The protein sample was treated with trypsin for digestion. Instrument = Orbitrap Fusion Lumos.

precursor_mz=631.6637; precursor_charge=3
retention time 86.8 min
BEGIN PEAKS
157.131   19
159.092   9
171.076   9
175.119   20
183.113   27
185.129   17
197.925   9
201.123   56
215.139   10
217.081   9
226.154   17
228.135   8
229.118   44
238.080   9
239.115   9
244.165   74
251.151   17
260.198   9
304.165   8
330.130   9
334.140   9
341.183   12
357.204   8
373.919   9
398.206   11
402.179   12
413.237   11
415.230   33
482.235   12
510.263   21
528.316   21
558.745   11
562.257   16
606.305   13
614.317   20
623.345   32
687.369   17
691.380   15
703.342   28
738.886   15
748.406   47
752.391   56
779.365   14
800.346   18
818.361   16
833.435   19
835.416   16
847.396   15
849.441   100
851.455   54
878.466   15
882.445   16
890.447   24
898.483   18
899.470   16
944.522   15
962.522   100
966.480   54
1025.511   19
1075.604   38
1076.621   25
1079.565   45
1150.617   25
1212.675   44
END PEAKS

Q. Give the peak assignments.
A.
y2 +PK 244.165
y4 +GN 415.230
y5 +I 528.316
y6 +Y 691.380
y7 +G 748.406
y8 +T 849.441
y9 +L 962.522
y10 +L 1075.604
y11 +H 1212.675
y13 2+ +YT 738.886
y16 2+ +DTS 890.447
b2 +LD 229.118
b7 818.361
y2-H2O 226.154
y3-NH3 341.183
y4-NH3 398.206
y9-H2O 944.522
b5-H2O 562.257
b7-H2O 800.346
a2 201.123
LT internal 215.139
DT internal 217.081
TH internal 239.115
HL internal 251.151
YTH internal 402.179

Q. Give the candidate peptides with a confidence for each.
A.
1. LDTSYTHLLTGYIGNPK (99%)

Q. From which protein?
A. Pyridoxal kinase (g.25009, A0A1B6GGB9, Cuerna arida), residues 75 to 91; number of other genes with the same peptide: 1.